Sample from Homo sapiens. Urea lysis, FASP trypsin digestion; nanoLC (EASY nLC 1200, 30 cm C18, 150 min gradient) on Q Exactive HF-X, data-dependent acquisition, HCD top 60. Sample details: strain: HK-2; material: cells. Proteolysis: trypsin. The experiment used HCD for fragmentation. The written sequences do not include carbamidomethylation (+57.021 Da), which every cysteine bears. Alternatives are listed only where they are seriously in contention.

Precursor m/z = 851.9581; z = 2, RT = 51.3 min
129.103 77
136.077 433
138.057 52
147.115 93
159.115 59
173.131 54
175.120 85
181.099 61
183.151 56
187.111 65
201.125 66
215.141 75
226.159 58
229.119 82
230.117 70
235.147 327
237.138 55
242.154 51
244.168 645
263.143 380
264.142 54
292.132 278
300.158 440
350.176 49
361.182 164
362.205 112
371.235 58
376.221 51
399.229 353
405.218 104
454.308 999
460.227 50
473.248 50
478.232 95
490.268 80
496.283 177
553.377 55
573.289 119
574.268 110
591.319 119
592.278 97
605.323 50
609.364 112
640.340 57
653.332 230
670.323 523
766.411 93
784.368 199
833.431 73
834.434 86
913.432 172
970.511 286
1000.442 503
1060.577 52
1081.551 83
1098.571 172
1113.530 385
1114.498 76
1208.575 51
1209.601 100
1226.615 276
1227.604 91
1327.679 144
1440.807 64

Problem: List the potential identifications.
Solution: YVLTQQGFIYQGSAK
Confidence: 99%

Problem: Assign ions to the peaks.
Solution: 147.115 = y1, 362.205 = y4, 490.268 = y5, 653.332 = y6, 766.411 = y7, 970.511 = y9, 1098.571 = y10, 1226.615 = y11, 1327.679 = y12, 263.143 = b2, 376.221 = b3, 605.323 = b5, 129.103 = y1-H2O, 201.125 = y2-NH3, 473.248 = y5-NH3, 1081.551 = y10-NH3, 1209.601 = y11-NH3, 235.147 = a2, 405.218 = internal IYQ, 136.077 = immonium Y